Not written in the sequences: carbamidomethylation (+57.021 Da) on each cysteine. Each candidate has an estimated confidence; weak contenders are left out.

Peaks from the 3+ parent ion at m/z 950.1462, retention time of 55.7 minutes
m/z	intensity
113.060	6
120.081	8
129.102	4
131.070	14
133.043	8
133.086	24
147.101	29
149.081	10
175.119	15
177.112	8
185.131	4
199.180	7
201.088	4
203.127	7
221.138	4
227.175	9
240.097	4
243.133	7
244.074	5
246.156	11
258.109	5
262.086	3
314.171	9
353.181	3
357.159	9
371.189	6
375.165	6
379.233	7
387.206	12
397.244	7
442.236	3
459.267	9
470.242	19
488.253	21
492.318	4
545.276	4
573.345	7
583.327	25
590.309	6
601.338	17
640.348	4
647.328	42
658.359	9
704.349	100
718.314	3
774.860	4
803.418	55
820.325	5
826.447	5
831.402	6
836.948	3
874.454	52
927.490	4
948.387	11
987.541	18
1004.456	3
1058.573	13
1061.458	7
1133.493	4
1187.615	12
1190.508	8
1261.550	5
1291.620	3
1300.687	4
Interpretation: LICTIGPATCGFEQLEALAVGGMNVAR, probability 0.99
Chemical formula: C122H202N34O38S3 | Monoisotopic mass: 2847.4081 Da | Precursor error: +3.0 ppm | Matched intensity: 72% | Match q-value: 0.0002 | Residues the ladder does not order: P7-A8, C10-F12, E13-L15, N24-V25
Ions assigned: 704.349 [y7]; 803.418 [y8]; 874.454 [y9]; 647.328 [y6]; 583.327 [b5-H2O]; 488.253 [b4]; 470.242 [b4-H2O]; 987.541 [y10]; 601.338 [b5]; 175.119 [y1]; 1058.573 [y11]; 1187.615 [y12]; 387.206 [b3]; 246.156 [y2]; 658.359 [b6]; 227.175 [b2]; 314.171 [int LEA]; 459.267 [y4]; 120.081 [imm. F]; 133.043 [imm. C(cam)]; 243.133 [int LE]; 199.180 [a2]; 573.345 [a5]; 590.309 [y5]; 371.189 [int EQL]; 244.074 [int CT-H2O]; 826.447 [b8]; 258.109 [int EQ]; 640.348 [b6-H2O]; 927.490 [b9]; 240.097 [int EQ-H2O]; 201.088 [int EA]; 442.236 [y4-NH3]; 262.086 [int CT]; 353.181 [int EQL-H2O]; 1291.620 [b12]

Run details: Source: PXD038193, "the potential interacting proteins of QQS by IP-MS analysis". In terms of species, the sample is from Arabidopsis thaliana. Conditions of this sample: material: anthers; time: flower stage 12-15; genotype: QQS overexpression (35S:QQS-Flag); extract: anti-FLAG immunoprecipitation. Digestion was done with trypsin. Peptides were fragmented with HCD and the spectra were recorded on LTQ.